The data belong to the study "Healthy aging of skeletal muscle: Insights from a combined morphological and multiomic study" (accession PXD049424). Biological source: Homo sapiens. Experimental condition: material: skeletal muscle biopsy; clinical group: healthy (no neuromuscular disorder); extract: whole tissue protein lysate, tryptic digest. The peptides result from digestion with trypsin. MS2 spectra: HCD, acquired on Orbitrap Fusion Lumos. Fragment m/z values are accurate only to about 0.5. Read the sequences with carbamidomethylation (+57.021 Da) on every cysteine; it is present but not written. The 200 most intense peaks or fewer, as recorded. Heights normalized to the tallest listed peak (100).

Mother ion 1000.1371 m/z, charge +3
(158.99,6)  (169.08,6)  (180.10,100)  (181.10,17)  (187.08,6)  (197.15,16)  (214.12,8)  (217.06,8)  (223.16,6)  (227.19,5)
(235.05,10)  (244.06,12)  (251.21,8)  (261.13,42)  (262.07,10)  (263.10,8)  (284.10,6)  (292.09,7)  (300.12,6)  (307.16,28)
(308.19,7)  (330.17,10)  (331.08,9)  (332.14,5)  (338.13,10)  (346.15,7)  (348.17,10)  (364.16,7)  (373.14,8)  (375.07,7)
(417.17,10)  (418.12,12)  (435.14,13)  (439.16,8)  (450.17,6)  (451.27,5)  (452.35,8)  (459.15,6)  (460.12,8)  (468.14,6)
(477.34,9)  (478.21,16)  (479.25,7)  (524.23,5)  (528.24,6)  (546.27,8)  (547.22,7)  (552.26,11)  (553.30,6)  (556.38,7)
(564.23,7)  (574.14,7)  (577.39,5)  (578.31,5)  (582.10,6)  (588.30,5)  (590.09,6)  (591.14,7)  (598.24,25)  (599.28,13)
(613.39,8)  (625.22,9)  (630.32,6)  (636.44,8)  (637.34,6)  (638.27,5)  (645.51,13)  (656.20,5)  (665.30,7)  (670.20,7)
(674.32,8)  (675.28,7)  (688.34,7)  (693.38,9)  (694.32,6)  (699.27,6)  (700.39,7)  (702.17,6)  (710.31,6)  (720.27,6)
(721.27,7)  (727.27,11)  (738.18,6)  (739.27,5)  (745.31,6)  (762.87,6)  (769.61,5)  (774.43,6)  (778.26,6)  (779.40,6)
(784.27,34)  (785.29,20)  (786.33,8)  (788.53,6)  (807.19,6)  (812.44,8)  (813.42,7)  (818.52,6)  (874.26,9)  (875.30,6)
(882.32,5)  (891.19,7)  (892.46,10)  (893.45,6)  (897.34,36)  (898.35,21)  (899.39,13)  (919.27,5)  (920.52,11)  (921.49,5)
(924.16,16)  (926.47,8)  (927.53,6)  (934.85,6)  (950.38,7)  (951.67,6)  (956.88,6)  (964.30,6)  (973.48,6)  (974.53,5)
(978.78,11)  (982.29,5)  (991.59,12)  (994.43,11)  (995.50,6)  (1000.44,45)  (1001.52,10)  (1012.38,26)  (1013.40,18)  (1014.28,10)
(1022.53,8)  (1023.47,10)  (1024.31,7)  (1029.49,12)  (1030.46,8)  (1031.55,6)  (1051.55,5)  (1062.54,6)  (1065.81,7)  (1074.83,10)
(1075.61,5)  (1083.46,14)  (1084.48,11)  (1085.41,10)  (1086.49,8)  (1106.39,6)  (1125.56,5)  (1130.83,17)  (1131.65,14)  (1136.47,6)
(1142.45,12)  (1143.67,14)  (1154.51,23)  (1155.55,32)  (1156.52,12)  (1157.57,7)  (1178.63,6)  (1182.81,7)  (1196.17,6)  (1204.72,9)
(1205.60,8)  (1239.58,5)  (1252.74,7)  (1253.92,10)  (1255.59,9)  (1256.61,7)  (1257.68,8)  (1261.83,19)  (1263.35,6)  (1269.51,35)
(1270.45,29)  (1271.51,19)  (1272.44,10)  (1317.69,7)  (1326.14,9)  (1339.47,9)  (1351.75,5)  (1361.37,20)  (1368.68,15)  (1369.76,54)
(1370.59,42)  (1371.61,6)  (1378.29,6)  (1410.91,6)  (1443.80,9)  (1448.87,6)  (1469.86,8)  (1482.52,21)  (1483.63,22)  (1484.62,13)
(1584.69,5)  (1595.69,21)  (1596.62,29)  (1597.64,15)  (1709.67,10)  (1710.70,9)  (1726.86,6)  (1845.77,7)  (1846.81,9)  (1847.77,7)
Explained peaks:
307.16 y2 +CK
435.14 y3 +Q
598.24 y4 +Y
727.27 y5 +E
784.27 y6 +G
897.34 y7 +I
1012.38 y8 +D
1083.46 y9 +A
1154.51 y10 +A
1269.51 y11 +D
1368.68 y12 +V
1483.63 y13 +N[Deamidated]
1596.62 y14 +L
1709.67 y15 +I
1846.81 y16 +H
924.16 y16^2
1074.83 y19^2 +TSI
1204.72 y21^2 +FL
1261.83 y22^2 +N
1326.14 y23^2 +E
1369.76 y24^2 +S
261.13 b2 +IM[Oxidation]
348.17 b3 +S
591.14 b5 +EN
645.51 b11^2
1051.55 b19^2
417.17 y3-H2O
418.12 y3-NH3
330.17 b3-H2O
459.15 b4-H2O
720.27 b6-H2O
721.27 b6-NH3
785.29 y6+i
898.35 y7+i
1013.40 y8+i
1084.48 y9+i
1270.45 y11+i
1484.62 y13+i
1597.64 y14+i
1710.70 y15+i
1847.77 y16+i
First choice: IM[Oxidation]SENFLTSIHILN[Deamidated]VDAADIGEYQCK
Match confidence: 85%
Other contenders: something else, probability 15%
Theoretical neutral mass: 2997.4100 Da
Explained intensity: 33%
Cleavages seen: 20 of 25
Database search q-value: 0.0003
Species: Homo sapiens
Neutral mass: 2997.389 Da